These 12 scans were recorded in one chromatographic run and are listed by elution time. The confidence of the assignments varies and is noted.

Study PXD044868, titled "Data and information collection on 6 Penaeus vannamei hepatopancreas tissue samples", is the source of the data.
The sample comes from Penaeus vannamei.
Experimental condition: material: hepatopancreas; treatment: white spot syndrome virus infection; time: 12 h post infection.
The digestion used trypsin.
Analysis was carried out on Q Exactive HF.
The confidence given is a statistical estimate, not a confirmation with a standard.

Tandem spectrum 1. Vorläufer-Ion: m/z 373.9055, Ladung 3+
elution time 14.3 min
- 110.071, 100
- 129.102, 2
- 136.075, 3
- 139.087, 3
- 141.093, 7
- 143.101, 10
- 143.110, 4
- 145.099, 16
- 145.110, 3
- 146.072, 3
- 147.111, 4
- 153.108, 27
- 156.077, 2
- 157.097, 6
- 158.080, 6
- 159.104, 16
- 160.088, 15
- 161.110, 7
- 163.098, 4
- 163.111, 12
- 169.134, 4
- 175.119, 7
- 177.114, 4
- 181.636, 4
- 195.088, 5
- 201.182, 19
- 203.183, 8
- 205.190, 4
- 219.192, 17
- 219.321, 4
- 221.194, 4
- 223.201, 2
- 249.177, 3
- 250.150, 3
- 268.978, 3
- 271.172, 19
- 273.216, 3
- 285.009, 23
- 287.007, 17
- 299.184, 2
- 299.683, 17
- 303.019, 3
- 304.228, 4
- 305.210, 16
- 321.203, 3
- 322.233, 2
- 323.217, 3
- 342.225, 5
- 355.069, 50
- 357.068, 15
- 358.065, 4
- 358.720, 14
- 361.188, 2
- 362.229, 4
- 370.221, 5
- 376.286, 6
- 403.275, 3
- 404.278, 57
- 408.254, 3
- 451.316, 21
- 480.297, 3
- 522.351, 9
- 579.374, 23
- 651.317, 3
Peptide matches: no confident match
Precursor neutral mass: 1118.695 Da

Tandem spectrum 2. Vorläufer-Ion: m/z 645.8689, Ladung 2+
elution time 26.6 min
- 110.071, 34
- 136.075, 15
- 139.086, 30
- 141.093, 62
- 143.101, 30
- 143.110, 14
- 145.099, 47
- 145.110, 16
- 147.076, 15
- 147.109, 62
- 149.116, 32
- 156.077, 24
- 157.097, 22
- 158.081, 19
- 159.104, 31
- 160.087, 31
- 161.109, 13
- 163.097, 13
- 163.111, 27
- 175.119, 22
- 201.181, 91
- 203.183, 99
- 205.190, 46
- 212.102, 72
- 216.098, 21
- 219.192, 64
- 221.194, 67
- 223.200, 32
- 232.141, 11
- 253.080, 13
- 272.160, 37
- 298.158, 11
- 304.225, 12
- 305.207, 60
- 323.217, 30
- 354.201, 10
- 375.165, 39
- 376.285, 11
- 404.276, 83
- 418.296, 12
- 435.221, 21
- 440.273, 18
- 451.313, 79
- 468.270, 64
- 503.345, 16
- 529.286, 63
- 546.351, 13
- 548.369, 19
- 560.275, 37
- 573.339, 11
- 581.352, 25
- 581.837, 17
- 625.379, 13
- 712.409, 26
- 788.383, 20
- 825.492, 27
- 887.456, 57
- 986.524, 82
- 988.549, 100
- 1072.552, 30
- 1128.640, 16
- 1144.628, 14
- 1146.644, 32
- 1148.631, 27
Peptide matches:
1. (+304.21)-VVLDREQQ | 0.30
Precursor neutral mass: 1289.723 Da
Identified fragments: 147.076 = y(1), 560.275 = y(4), 788.383 = y(6), 887.456 = y(7), 404.276 = b(1), 503.345 = b(2), 435.221 = y(7)-H2O(2+), 376.285 = a(1)

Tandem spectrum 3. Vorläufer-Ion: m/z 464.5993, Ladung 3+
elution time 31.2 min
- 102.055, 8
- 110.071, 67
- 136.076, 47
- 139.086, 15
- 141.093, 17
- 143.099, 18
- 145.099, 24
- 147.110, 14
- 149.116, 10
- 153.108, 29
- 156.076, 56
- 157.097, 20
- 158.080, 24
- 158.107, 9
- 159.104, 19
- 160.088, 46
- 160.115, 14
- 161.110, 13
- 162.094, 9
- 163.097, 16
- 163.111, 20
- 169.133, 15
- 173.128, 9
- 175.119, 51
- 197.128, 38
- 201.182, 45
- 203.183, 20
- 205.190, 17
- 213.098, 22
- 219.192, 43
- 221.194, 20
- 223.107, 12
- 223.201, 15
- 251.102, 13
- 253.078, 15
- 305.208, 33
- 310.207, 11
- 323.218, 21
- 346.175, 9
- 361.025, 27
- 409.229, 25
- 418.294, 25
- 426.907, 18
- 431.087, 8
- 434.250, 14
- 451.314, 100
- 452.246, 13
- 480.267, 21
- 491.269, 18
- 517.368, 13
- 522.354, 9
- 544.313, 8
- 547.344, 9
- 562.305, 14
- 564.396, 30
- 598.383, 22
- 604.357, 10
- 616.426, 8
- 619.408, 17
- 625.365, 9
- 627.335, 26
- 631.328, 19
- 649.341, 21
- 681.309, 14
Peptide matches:
1. (+304.21)-EGASLFAPHR isolated at M+3 | 0.90
Elemental formula: C55[13C]7H97N18[15N]O17
Source protein: Uncharacterized protein (C7M84_022236, A0A3R7MJS8)
Precursor neutral mass: 1390.776 Da (M+3 peak)
Stretches of unproven order: P8-H9
Identified fragments: 175.119 = y(1), 409.229 = y(3), 480.267 = y(4), 627.335 = y(5), 434.250 = b(1), 491.269 = b(2), 562.305 = b(3), 649.341 = b(4), 544.313 = b(3)-H2O, 631.328 = b(4)-H2O, 102.055 = immonium E, 110.071 = immonium H

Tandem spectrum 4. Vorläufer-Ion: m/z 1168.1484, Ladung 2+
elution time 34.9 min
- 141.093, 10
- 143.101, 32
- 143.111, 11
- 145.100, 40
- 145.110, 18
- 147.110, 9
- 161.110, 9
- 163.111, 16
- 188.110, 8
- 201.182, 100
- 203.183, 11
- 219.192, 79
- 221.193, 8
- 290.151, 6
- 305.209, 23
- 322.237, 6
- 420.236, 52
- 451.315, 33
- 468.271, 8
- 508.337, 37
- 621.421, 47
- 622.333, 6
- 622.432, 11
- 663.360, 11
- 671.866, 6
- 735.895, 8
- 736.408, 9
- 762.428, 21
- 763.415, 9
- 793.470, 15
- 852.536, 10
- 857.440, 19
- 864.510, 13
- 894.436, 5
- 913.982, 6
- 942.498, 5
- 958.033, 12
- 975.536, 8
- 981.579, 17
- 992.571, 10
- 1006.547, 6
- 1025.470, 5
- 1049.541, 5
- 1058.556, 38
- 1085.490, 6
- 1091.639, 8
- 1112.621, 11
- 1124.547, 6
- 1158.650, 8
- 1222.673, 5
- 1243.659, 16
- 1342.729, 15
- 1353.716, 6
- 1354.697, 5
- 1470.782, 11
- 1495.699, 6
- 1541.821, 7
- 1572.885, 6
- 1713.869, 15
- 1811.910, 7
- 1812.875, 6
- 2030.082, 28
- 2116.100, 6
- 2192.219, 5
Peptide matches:
1. (+304.21)-DK(+304.21)EMMVQAGDLGK(+304.21) isolated at M+1 | 0.99
Elemental formula: C79[13C]21H172N25[15N]3O30S2
Precursor neutral mass: 2334.282 Da (M+1 peak)
Stretches of unproven order: G9-D10
Identified fragments: 451.315 = y(1), 508.337 = y(2), 621.421 = y(3), 793.470 = y(5), 864.510 = y(6), 992.571 = y(7), 1091.639 = y(8), 1222.673 = y(9), 1353.716 = y(10), 958.033 = y(12)(2+), 420.236 = b(1), 852.536 = b(2), 981.579 = b(3), 1112.621 = b(4), 1243.659 = b(5), 1342.729 = b(6), 671.866 = b(6)(2+), 1470.782 = b(7), 735.895 = b(7)(2+), 1541.821 = b(8), 1713.869 = b(10), 857.440 = b(10)(2+), 913.982 = b(11)(2+), 942.498 = b(12)(2+), 975.536 = y(7)-NH3, 663.360 = b(6)-NH3(2+), 1158.650 = precursor-H2O(2+), 305.209 = tag ion

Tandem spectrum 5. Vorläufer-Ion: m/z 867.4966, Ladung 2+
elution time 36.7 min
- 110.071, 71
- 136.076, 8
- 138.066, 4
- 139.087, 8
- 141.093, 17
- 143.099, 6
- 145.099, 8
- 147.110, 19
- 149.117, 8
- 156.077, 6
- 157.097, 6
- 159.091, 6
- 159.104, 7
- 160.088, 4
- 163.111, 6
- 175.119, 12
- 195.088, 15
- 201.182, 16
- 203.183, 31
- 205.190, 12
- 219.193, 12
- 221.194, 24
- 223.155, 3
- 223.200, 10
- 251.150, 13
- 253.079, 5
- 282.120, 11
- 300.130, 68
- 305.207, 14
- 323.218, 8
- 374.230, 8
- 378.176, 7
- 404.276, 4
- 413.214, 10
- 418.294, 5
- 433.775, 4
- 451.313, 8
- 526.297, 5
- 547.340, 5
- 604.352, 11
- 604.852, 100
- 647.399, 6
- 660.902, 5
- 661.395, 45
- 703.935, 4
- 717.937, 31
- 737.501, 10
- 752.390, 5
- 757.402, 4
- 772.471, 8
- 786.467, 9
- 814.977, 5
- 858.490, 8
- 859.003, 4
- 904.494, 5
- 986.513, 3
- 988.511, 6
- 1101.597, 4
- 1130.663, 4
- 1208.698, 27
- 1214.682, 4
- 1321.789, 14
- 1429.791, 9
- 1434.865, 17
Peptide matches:
1. (+304.21)-K(+304.21)EINDILHGS | 0.99
Elemental formula: C62[13C]14H128N20[15N]2O23
Source protein: Uncharacterized protein (C7M84_024389, A0A3R7MPE8)
Precursor neutral mass: 1732.979 Da
Termini: one end was not made by the enzyme
Stretches of unproven order: E2-D5
Identified fragments: 300.130 = y(3), 413.214 = y(4), 526.297 = y(5), 737.501 = b(1), 1208.698 = b(5), 604.852 = b(5)(2+), 1321.789 = b(6), 661.395 = b(6)(2+), 1434.865 = b(7), 717.937 = b(7)(2+), 786.467 = b(8)(2+), 814.977 = b(9)(2+), 282.120 = y(3)-H2O, 858.490 = precursor-H2O(2+), 195.088 = int(HG), 223.155 = int(LH-CO), 251.150 = int(LH), 110.071 = immonium H

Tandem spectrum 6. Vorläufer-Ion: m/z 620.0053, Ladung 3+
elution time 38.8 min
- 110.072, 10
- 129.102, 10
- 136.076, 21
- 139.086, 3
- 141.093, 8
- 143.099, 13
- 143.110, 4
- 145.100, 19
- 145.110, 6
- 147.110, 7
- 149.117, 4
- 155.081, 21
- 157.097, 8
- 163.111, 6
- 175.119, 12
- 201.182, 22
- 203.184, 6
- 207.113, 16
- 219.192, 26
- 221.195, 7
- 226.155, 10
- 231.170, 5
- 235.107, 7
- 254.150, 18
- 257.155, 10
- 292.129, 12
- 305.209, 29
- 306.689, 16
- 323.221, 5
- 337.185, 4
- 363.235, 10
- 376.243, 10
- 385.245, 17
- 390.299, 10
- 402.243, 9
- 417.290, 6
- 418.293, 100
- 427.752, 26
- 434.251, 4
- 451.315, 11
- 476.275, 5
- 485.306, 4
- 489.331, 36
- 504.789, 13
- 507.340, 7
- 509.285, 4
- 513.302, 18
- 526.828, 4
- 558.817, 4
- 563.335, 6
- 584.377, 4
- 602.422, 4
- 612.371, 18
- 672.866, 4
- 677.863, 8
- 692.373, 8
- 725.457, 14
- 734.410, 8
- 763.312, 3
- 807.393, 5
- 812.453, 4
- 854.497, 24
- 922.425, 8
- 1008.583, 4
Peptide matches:
1. AYGVLK(+304.21)DDEGIAFR | 0.98
Elemental formula: C77[13C]7H132N21[15N]O25
Source protein: thioredoxin-dependent peroxiredoxin (C7M84_012084, D0FH89)
Precursor neutral mass: 1856.994 Da
Stretches of unproven order: A1-Y2, G10-F13
Identified fragments: 175.119 = y(1), 563.335 = y(5), 692.373 = y(6), 807.393 = y(7), 922.425 = y(8), 677.863 = y(9)(2+), 734.410 = y(10)(2+), 812.453 = y(12)(2+), 235.107 = b(2), 292.129 = b(3), 207.113 = a(2), 136.076 = immonium Y

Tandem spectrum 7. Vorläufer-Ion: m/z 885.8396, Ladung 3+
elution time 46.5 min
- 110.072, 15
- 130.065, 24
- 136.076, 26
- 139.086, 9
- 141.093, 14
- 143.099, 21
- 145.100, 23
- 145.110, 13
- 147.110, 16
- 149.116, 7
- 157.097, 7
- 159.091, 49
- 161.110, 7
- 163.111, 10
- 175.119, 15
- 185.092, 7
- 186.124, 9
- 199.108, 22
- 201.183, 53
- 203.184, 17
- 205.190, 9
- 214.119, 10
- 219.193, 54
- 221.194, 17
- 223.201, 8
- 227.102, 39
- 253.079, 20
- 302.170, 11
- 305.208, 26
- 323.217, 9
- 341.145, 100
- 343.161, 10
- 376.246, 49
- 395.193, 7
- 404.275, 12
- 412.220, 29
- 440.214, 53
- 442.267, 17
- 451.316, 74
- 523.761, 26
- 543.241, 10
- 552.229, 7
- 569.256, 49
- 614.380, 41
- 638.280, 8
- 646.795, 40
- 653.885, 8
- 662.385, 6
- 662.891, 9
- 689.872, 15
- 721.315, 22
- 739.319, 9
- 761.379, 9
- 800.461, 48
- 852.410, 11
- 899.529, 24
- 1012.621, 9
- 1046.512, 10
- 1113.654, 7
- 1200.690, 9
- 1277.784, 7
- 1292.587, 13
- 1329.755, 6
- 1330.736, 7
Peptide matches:
1. (+304.21)-AFPHGPLATVSAVGTPRRTLFR | 0.30
Precursor neutral mass: 2654.497 Da
Identified fragments: 175.119 = y(1), 376.246 = b(1), 110.072 = immonium H

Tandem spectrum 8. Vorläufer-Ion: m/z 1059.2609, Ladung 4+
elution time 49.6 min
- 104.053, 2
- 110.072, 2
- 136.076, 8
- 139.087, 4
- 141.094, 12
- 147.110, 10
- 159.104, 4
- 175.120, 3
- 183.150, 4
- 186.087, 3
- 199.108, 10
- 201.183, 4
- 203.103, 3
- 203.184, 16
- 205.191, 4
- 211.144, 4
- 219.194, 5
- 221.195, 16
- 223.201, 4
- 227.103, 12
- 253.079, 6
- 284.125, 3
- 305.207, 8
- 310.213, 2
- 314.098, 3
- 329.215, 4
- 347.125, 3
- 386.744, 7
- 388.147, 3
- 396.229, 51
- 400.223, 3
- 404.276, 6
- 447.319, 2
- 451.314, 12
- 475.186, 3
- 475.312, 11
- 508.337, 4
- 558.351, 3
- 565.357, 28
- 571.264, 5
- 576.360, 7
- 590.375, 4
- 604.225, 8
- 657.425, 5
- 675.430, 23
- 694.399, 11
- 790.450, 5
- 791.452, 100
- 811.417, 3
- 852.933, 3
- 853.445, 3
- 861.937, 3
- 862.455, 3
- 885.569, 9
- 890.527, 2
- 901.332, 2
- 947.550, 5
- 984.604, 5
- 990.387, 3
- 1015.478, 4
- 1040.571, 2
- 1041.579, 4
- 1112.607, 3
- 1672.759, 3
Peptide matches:
1. (+304.21)-VSVPIVSDAEC(+57.02)RDAYGQNDIDDSMIC(+57.02)AGVPEGGK(+304.21) isolated at M+1 | 0.40
2. (+304.21)-VSVPIVSDAEC(+57.02)RDAYGQN(+0.98)DIDDSMIC(+57.02)AGVPEGGK(+304.21) | 0.35
3. (+304.21)-VSVPIVSDAEC(+57.02)RDAYGQ(+0.98)NDIDDSMIC(+57.02)AGVPEGGK(+304.21) | 0.10
A deamidated peptide is hard to tell from a heavier isotope of the unmodified one.
Precursor neutral mass: 4233.014 Da (M+1 peak)
Identified fragments under the best match: 451.314 = y(1), 508.337 = y(2), 565.357 = y(3), 694.399 = y(4), 791.452 = y(5), 396.229 = y(5)(2+), 890.527 = y(6), 947.550 = y(7), 404.276 = b(1), 590.375 = b(3), 183.150 = int(PI-CO), 186.087 = int(GQ), 199.108 = int(PE-CO), 211.144 = int(PI), 227.103 = int(PE), 310.213 = int(VPI), 104.053 = immonium M, 136.076 = immonium Y

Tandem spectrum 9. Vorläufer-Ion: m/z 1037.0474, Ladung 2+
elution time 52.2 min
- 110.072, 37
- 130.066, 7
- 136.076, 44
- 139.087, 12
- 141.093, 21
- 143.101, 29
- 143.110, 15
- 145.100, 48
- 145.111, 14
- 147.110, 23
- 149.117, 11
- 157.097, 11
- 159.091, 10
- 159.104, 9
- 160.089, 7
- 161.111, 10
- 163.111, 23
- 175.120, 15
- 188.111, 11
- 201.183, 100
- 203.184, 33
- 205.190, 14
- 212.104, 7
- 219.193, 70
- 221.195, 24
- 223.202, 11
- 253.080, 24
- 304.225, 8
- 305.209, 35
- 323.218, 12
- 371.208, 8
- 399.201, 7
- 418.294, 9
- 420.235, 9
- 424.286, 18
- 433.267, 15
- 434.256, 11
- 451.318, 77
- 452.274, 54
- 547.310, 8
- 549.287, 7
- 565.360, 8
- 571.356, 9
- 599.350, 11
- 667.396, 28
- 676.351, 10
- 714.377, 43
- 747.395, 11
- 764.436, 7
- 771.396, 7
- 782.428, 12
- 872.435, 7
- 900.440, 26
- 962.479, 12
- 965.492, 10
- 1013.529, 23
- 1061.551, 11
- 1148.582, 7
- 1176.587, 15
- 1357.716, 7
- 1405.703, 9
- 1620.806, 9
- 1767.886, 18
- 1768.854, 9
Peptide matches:
1. (+304.21)-FFDGELYIDTDK(+304.21) isolated at M+2 | 0.99
Elemental formula: C82[13C]14H143N19[15N]2O29
Source protein: Prostaglandin F synthase (C7M84_007869, A0A3R7M6X2)
Precursor neutral mass: 2072.080 Da (M+2 peak)
Stretches of unproven order: F1-F2, I8-D9, T10-D11
Identified fragments: 451.318 = y(1), 667.396 = y(3), 1357.716 = y(9), 599.350 = b(2), 714.377 = b(3), 771.396 = b(4), 900.440 = b(5), 1013.529 = b(6), 1176.587 = b(7), 424.286 = a(1), 571.356 = a(2), 136.076 = immonium Y

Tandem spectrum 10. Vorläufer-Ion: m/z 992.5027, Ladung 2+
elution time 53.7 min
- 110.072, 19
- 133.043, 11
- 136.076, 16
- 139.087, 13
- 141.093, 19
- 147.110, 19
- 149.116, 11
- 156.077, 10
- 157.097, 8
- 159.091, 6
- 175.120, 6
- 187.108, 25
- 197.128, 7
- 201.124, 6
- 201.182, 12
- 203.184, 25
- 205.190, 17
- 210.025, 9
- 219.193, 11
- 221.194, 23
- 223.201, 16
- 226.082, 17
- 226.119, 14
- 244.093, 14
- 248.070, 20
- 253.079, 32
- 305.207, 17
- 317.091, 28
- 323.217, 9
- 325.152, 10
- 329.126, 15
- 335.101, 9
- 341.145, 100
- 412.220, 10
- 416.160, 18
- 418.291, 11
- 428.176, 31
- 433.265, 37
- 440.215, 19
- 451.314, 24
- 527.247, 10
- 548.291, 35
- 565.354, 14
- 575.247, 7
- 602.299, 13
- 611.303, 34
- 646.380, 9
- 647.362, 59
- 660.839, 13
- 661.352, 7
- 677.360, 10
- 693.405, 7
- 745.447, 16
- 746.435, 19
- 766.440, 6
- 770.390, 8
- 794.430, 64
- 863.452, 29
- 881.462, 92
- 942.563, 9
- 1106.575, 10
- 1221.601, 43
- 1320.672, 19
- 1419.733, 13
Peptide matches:
1. (+304.21)-QDVFSPQDVVSC(+57.02)SVL | 0.99
Elemental formula: C79[13C]7H138N21[15N]O29S
Source protein: Dipeptidyl peptidase 1 (C7M84_002198, A0A3R7PQ19)
Precursor neutral mass: 1982.991 Da
Termini: one end was not made by the enzyme
Stretches of unproven order: P6-Q7, S11-L15
Identified fragments: 433.265 = b(1), 548.291 = b(2), 647.362 = b(3), 794.430 = b(4), 881.462 = b(5), 1106.575 = b(7), 1221.601 = b(8), 1320.672 = b(9), 1419.733 = b(10), 863.452 = b(5)-H2O, 766.440 = a(4), 317.091 = int(SC(+57.02)S-H2O), 335.101 = int(SC(+57.02)S), 341.145 = int(PQD), 428.176 = int(SPQD), 440.215 = int(PQDV), 133.043 = immonium C(cam)

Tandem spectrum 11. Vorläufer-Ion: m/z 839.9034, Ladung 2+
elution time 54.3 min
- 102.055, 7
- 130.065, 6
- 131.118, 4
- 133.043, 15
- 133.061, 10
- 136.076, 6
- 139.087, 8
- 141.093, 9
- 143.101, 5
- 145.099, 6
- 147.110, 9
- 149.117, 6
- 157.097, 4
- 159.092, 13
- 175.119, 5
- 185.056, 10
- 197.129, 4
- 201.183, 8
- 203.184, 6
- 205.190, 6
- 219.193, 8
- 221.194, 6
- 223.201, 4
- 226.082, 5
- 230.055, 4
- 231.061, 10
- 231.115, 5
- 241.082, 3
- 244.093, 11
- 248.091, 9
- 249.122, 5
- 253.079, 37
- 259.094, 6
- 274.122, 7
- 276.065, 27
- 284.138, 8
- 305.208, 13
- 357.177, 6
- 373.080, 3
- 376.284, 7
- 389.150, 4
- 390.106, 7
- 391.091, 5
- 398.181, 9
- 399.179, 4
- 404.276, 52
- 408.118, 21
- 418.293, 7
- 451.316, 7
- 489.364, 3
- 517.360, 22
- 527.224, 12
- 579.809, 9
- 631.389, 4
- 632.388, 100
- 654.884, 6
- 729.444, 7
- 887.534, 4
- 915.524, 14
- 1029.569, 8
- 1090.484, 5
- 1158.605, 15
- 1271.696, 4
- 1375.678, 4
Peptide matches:
1. (+304.21)-VLDPWNELC(+57.02)DN | 0.99
Elemental formula: C66[13C]7H111N18[15N]O24S
Precursor neutral mass: 1677.792 Da
Termini: one end was not made by the enzyme
Stretches of unproven order: none
Identified fragments: 133.061 = y(1), 248.091 = y(2), 408.118 = y(3), 404.276 = b(1), 517.360 = b(2), 632.388 = b(3), 729.444 = b(4), 915.524 = b(5), 1029.569 = b(6), 1158.605 = b(7), 1271.696 = b(8), 231.061 = y(2)-NH3, 390.106 = y(3)-H2O, 391.091 = y(3)-NH3, 376.284 = a(1), 489.364 = a(2), 887.534 = a(5), 226.082 = int(NE-H2O), 244.093 = int(NE), 274.122 = int(LC(+57.02)), 276.065 = int(C(+57.02)D), 284.138 = int(PW), 357.177 = int(NEL), 389.150 = int(LC(+57.02)D), 398.181 = int(PWN), 527.224 = int(PWNE), 102.055 = immonium E, 133.043 = immonium C(cam), 159.092 = immonium W

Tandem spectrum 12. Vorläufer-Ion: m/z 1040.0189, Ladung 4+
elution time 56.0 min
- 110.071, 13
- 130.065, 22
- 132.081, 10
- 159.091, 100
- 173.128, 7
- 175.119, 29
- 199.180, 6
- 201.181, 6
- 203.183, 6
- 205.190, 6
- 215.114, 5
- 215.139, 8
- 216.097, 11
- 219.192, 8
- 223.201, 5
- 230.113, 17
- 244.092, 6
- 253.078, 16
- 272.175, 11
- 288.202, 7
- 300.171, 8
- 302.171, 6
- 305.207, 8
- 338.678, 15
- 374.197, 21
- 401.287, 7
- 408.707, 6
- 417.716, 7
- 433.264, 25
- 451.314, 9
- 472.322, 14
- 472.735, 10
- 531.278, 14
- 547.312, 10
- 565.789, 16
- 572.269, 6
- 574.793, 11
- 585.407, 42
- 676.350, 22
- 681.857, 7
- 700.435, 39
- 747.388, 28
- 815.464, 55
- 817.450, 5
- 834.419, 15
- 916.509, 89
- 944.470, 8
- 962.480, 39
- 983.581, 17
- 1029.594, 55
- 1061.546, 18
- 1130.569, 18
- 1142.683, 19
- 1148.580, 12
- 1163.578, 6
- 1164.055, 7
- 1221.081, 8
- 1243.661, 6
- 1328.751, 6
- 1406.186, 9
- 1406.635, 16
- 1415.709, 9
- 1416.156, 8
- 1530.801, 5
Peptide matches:
1. (+304.21)-QNEASQVSITSTDFFTHENWNSWLLTN(+0.98)DIALIR isolated at M+1 | 0.60
2. (+304.21)-QNEASQVSITSTDFFTHENWN(+0.98)SWLLTN(+0.98)DIALIR | 0.25
A deamidated peptide is hard to tell from a heavier isotope of the unmodified one.
Precursor neutral mass: 4156.046 Da (M+1 peak)
Identified fragments under the best match: 175.119 = y(1), 288.202 = y(2), 401.287 = y(3), 472.322 = y(4), 585.407 = y(5), 700.435 = y(6), 815.464 = y(7), 916.509 = y(8), 1029.594 = y(9), 1142.683 = y(10), 1328.751 = y(11), 433.264 = b(1), 547.312 = b(2), 676.350 = b(3), 747.388 = b(4), 834.419 = b(5), 962.480 = b(6), 1061.546 = b(7), 1148.580 = b(8), 1164.055 = b(18)(2+), 1221.081 = b(19)(2+), 1163.578 = y(19)-H2O(2+), 944.470 = b(6)-H2O, 1130.569 = b(8)-H2O, 1243.661 = b(9)-H2O, 215.139 = int(IT), 216.097 = int(SQ), 244.092 = int(NE), 272.175 = int(WL-CO), 300.171 = int(WL), 302.171 = int(SIT), 110.071 = immonium H, 159.091 = immonium W